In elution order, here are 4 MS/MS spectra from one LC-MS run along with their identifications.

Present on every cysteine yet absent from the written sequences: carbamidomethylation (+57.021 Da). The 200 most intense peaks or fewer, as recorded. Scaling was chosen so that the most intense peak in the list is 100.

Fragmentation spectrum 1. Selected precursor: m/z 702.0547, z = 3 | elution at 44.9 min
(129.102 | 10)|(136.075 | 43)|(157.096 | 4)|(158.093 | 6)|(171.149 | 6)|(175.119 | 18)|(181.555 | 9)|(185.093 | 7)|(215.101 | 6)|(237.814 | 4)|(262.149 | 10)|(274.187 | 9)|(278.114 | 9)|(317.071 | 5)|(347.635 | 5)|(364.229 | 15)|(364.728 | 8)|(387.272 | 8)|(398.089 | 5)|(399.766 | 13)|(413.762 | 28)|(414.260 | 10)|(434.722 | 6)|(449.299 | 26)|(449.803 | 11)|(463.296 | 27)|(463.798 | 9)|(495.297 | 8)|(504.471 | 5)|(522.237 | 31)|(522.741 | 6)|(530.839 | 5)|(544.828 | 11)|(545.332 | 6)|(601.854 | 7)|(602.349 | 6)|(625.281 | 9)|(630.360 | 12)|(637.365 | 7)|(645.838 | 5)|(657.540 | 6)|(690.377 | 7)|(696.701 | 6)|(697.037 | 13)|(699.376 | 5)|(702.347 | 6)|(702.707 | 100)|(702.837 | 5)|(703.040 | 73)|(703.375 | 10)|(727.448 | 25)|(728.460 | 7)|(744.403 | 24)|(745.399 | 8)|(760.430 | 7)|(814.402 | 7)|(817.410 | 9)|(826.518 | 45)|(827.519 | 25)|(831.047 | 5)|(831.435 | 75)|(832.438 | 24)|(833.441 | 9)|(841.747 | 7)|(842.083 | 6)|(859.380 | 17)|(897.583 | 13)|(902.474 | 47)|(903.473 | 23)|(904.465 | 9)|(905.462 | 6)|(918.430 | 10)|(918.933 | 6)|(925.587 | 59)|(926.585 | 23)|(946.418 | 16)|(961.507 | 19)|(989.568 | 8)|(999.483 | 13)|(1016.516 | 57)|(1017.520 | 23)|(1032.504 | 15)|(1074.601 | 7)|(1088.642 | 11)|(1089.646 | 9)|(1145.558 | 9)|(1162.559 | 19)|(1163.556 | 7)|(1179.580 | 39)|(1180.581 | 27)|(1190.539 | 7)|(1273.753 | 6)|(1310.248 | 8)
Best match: KTRIIDVVYNASNNELVR
Assignment confidence: 99%
Other possibilities: none found
Peak labels: 175.12 -> y1 +R, 274.19 -> y2 +V, 387.27 -> y3 +L, 630.36 -> y5 +NE, 744.40 -> y6 +N, 831.44 -> y7 +S, 902.47 -> y8 +A, 1016.52 -> y9 +N, 1179.58 -> y10 +Y, 727.45 -> b6, 364.23 -> b6 2+, 826.52 -> b7 +V, 413.76 -> b7 2+, 925.59 -> b8 +V, 463.30 -> b8 2+, 1088.64 -> b9 +Y, 544.83 -> b9 2+, 601.85 -> b10 2+ +N, 637.37 -> b11 2+ +A, 158.09 -> y1-NH3, 814.40 -> y7-NH3, 999.48 -> y9-NH3, 1162.56 -> y10-NH3, 278.11 -> int(YN), 136.08 -> imm Y, 364.73 -> b6 2+ iso1, 414.26 -> b7 2+ iso1, 463.80 -> b8 2+ iso1, 545.33 -> b9 2+ iso1, 745.40 -> y6 iso1, 827.52 -> b7 iso1, 832.44 -> y7 iso1, 833.44 -> y7 iso2, 903.47 -> y8 iso1, 926.59 -> b8 iso1, 1017.52 -> y9 iso1, 1089.65 -> b9 iso1, 1163.56 -> y10-NH3 iso1, 1180.58 -> y10 iso1
Probable second peptide in the scan: MRIESLSSQLSNLQKESR (3+, m/z 702.70): 760.43 -> y6, 904.47 -> b8, 961.51 -> y8, 1074.60 -> y9

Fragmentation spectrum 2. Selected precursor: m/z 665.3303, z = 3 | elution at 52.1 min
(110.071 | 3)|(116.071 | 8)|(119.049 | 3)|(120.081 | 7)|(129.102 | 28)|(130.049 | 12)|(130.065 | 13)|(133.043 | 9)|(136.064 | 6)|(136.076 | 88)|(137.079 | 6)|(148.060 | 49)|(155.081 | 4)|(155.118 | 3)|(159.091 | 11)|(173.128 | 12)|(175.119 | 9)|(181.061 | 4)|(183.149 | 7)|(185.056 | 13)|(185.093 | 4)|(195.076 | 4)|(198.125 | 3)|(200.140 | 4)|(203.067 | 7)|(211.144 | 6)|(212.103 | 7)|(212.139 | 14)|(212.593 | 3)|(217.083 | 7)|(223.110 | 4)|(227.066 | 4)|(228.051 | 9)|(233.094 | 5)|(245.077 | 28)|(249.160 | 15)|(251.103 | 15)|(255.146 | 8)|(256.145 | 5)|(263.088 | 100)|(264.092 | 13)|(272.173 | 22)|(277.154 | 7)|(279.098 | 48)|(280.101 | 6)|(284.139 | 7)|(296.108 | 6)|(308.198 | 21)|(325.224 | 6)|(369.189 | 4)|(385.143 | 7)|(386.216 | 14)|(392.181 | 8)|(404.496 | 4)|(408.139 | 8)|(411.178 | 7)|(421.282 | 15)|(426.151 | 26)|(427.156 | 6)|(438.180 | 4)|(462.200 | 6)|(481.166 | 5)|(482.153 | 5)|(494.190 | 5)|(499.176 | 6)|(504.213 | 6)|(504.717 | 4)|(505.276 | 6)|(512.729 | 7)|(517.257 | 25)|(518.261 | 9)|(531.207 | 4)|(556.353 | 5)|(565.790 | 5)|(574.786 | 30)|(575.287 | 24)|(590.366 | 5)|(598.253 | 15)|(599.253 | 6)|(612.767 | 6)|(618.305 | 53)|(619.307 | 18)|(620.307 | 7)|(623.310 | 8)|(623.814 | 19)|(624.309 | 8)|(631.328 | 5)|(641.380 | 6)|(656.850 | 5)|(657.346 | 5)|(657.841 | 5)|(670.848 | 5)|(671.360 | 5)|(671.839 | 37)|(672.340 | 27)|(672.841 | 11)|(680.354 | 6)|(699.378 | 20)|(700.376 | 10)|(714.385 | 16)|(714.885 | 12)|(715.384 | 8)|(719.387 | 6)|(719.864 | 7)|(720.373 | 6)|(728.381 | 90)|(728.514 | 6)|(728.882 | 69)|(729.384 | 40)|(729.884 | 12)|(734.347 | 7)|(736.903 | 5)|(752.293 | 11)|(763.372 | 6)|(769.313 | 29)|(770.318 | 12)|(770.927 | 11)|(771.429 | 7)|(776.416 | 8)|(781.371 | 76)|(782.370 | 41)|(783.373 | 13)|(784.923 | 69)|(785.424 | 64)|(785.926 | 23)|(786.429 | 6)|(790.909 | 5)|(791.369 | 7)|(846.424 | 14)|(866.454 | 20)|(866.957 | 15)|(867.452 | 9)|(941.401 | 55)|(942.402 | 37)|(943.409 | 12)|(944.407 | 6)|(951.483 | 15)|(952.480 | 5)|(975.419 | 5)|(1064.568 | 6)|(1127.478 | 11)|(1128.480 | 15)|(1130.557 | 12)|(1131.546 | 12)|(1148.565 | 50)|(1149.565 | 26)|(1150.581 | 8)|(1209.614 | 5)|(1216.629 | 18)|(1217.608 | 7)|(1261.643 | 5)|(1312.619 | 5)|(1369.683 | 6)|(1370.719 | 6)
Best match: KAASFLKDDGDPPLLYDE
Assignment confidence: 90%
Other possibilities: none found
Peak labels: 148.06 -> y1 +E, 263.09 -> y2 +D, 426.15 -> y3 +Y, 846.42 -> y7, 200.14 -> b2 +KA, 505.28 -> b5 +ASF, 1148.57 -> b11, 574.79 -> b11 2+, 623.31 -> b12 2+ +P, 671.84 -> b13 2+ +P, 728.38 -> b14 2+ +L, 784.92 -> b15 2+ +L, 866.45 -> b16 2+ +Y, 130.05 -> y1-H2O, 245.08 -> y2-H2O, 408.14 -> y3-H2O, 1130.56 -> b11-H2O, 1131.55 -> b11-NH3, 719.86 -> b14-NH3 2+, 776.42 -> b15-NH3 2+, 183.15 -> int(PL-CO), 211.14 -> int(PL), 249.16 -> int(LY-CO), 251.10 -> int(YD-CO), 277.15 -> int(LY), 279.10 -> int(YD), 308.20 -> int(PPL), 392.18 -> int(LYD), 421.28 -> int(PPLL), 699.38 -> int(PPLLYD), 120.08 -> imm F, 136.08 -> imm Y, 137.08 -> imm Y iso1, 264.09 -> y2 iso1, 280.10 -> int(YD) iso1, 427.16 -> y3 iso1, 575.29 -> b11 2+ iso1, 672.34 -> b13 2+ iso1, 672.84 -> b13 2+ iso2, 700.38 -> int(PPLLYD) iso1, 728.88 -> b14 2+ iso1, 729.38 -> b14 2+ iso2, 729.88 -> b14 2+ iso3, 785.42 -> b15 2+ iso1, 785.93 -> b15 2+ iso2, 786.43 -> b15 2+ iso3, 866.96 -> b16 2+ iso1, 867.45 -> b16 2+ iso2, 1149.57 -> b11 iso1

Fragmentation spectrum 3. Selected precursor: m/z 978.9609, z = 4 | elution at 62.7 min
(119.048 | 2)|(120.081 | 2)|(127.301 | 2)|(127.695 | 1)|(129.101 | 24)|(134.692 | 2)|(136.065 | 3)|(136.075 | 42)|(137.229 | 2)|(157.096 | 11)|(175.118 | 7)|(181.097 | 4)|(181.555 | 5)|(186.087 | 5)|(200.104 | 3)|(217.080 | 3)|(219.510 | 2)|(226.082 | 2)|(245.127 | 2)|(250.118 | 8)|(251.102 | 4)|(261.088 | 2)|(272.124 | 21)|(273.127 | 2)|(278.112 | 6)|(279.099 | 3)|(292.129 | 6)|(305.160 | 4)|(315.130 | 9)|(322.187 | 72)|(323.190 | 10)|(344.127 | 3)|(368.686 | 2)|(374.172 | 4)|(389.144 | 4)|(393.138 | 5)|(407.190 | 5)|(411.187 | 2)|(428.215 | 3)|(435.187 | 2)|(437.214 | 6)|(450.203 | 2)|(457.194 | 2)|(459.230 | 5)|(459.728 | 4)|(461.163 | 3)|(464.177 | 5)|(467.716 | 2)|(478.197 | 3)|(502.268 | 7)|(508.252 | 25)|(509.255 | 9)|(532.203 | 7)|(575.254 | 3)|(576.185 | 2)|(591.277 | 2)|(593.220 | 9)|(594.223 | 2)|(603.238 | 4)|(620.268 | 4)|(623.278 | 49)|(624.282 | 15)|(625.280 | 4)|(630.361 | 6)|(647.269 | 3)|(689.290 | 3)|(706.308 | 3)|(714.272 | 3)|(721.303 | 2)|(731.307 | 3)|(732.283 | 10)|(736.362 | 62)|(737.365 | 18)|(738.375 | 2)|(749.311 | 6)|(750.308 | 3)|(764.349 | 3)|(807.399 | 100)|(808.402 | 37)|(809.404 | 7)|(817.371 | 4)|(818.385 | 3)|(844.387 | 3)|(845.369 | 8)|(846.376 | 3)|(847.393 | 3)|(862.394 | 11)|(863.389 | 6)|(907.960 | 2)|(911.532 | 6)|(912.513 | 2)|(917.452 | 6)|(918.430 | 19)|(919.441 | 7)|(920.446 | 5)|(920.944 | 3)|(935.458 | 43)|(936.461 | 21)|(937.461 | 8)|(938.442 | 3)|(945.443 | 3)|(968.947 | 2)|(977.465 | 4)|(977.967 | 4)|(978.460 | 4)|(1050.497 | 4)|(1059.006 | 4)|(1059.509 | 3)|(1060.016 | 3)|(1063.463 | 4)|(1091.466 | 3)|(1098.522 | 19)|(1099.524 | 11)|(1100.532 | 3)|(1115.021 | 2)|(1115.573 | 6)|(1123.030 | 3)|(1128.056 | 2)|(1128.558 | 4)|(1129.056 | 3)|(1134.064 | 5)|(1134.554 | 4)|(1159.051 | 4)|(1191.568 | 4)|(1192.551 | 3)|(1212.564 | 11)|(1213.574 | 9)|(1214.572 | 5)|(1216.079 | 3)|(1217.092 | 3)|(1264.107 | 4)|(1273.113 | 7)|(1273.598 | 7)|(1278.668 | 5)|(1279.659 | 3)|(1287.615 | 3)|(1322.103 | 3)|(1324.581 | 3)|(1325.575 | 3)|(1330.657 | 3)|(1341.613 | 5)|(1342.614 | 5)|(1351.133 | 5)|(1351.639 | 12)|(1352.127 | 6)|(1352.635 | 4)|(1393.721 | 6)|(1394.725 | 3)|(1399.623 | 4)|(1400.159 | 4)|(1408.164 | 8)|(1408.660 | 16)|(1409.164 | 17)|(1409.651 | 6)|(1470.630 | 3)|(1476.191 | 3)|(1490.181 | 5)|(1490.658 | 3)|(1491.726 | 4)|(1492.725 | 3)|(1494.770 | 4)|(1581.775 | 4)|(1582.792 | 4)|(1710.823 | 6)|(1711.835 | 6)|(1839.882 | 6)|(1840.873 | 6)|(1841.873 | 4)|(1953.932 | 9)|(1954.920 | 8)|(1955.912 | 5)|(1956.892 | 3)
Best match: GVDYNAEIPFEKKPALGFYDTSEENYQALDADFR
Assignment confidence: 99%
Other possibilities: none found
Peak labels: 175.12 -> y1 +R, 322.19 -> y2 +F, 437.21 -> y3 +D, 508.25 -> y4 +A, 623.28 -> y5 +D, 736.36 -> y6 +L, 368.69 -> y6 2+, 807.40 -> y7 +A, 935.46 -> y8 +Q, 1098.52 -> y9 +Y, 1212.56 -> y10 +N, 1341.61 -> y11 +E, 157.10 -> b2 +GV, 272.12 -> b3 +D, 435.19 -> b4 +Y, 620.27 -> b6 +NA, 749.31 -> b7 +E, 862.39 -> b8 +I, 1128.06 -> b20 2+, 1351.13 -> b24 2+, 1408.16 -> b25 2+ +N, 305.16 -> y2-NH3, 917.45 -> y8-H2O, 918.43 -> y8-NH3, 459.23 -> y8-H2O 2+, 1324.58 -> y11-NH3, 532.20 -> b5-NH3, 603.24 -> b6-NH3, 731.31 -> b7-H2O, 732.28 -> b7-NH3, 844.39 -> b8-H2O, 845.37 -> b8-NH3, 129.10 -> a2, 407.19 -> a4, 186.09 -> int(NA), 200.10 -> int(QA), 217.08 -> int(DT), 245.13 -> int(PF), 250.12 -> int(YN-CO), 251.10 -> int(DY-CO), 278.11 -> int(YN), 279.10 -> int(DY), 292.13 -> int(YQ), 315.13 -> int(NAE), 374.17 -> int(PFE), 393.14 -> int(DYN), 428.22 -> int(NAEI), 464.18 -> int(DYNA), 502.27 -> int(PFEK), 630.36 -> int(PFEKK), 120.08 -> imm F, 136.08 -> imm Y, 273.13 -> b3 iso1, 323.19 -> y2 iso1, 459.73 -> y8-H2O 2+ iso1, 509.26 -> y4 iso1, 624.28 -> y5 iso1, 625.28 -> y5 iso2, 737.37 -> y6 iso1, 738.38 -> y6 iso2, 750.31 -> b7 iso1, 808.40 -> y7 iso1, 809.40 -> y7 iso2, 846.38 -> b8-NH3 iso1, 919.44 -> y8-NH3 iso1, 920.45 -> y8-NH3 iso2, 936.46 -> y8 iso1, 937.46 -> y8 iso2, 1099.52 -> y9 iso1, 1100.53 -> y9 iso2, 1128.56 -> b20 2+ iso1, 1129.06 -> b20 2+ iso2, 1213.57 -> y10 iso1, 1214.57 -> y10 iso2, 1325.58 -> y11-NH3 iso1, 1342.61 -> y11 iso1, 1351.64 -> b24 2+ iso1, 1408.66 -> b25 2+ iso1, 1409.16 -> b25 2+ iso2

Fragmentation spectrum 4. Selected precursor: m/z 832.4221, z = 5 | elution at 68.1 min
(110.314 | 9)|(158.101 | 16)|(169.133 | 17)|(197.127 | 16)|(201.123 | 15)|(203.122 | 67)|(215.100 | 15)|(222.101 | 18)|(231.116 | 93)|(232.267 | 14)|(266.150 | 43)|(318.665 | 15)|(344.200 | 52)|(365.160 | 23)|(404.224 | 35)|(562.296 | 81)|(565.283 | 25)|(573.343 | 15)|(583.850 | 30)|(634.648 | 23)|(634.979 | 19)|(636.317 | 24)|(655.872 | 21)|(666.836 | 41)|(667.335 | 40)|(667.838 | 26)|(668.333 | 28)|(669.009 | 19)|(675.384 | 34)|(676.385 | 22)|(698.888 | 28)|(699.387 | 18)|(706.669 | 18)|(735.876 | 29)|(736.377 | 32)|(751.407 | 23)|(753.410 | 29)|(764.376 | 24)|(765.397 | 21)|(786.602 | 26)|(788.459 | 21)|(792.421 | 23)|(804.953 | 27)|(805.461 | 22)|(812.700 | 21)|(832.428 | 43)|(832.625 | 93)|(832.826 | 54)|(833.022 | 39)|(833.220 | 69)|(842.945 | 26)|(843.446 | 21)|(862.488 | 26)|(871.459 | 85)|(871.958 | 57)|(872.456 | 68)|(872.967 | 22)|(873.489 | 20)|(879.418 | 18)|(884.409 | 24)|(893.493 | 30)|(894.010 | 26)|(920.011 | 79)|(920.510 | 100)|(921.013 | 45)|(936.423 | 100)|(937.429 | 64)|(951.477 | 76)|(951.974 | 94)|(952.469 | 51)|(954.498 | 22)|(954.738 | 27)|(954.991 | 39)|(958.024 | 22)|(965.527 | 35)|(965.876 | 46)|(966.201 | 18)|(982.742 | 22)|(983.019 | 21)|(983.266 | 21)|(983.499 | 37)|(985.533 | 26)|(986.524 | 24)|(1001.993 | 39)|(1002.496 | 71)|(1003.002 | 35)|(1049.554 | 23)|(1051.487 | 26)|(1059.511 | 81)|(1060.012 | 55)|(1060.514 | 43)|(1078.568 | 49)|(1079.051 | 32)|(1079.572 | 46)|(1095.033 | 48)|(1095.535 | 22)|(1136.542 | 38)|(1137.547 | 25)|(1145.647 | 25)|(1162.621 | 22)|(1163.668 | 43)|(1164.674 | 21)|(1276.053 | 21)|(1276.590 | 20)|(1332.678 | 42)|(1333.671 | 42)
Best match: MVLVGDVKDRVAILVDDMADTCGTICHAADKLLSAGATR
Assignment confidence: 90%
Other possibilities: none found
Peak labels: 404.22 -> y4, 562.30 -> y6 +SA, 675.38 -> y7 +L, 788.46 -> y8 +L, 655.87 -> y13 2+, 735.88 -> y14 2+ +C, 792.42 -> y15 2+ +I, 842.95 -> y16 2+ +T, 871.46 -> y17 2+ +G, 951.48 -> y18 2+ +C, 634.65 -> y18 3+, 1001.99 -> y19 2+ +T, 1059.51 -> y20 2+ +D, 706.67 -> y20 3+, 1095.03 -> y21 2+ +A, 231.12 -> b2 +MV, 344.20 -> b3 +L, 862.49 -> b16 2+, 920.01 -> b17 2+ +D, 985.53 -> b18 2+ +M, 1078.57 -> b20 2+ +AD, 203.12 -> a2, 832.43 -> precursor 5+, 634.98 -> y18 3+ iso1, 676.39 -> y7 iso1, 736.38 -> y14 2+ iso1, 832.63 -> precursor 5+ iso1, 832.83 -> precursor 5+ iso2, 833.02 -> precursor 5+ iso3, 843.45 -> y16 2+ iso1, 871.96 -> y17 2+ iso1, 872.46 -> y17 2+ iso2, 920.51 -> b17 2+ iso1, 921.01 -> b17 2+ iso2, 951.97 -> y18 2+ iso1, 952.47 -> y18 2+ iso2, 1002.50 -> y19 2+ iso1, 1003.00 -> y19 2+ iso2, 1060.01 -> y20 2+ iso1, 1060.51 -> y20 2+ iso2, 1095.54 -> y21 2+ iso1

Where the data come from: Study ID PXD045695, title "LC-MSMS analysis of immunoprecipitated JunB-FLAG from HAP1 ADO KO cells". Organism of origin: Homo sapiens. Flag-Trap immunoprecipitation of JUNB-FLAG, on-bead reduction (DTT), alkylation (chloroacetamide), overnight Arg-C digestion, C18 desalting; nanoLC (Ultimate 3000, EASY-spray) coupled to Orbitrap Eclipse, label-free DDA. Experimental condition: strain: HAP1; material: cells; genotype: ADO knockout, transfected with JUNB-FLAG plasmid; health: chronic myelogenous leukemia derived cell line; treatment: non-targeting control siRNA; dose: 25 nM siRNA; medium: IMDM; extract: JUNB-FLAG immunoprecipitation (Flag-Trap), Arg-C digest. Peptides were fragmented with HCD and the spectra were recorded on Orbitrap Eclipse.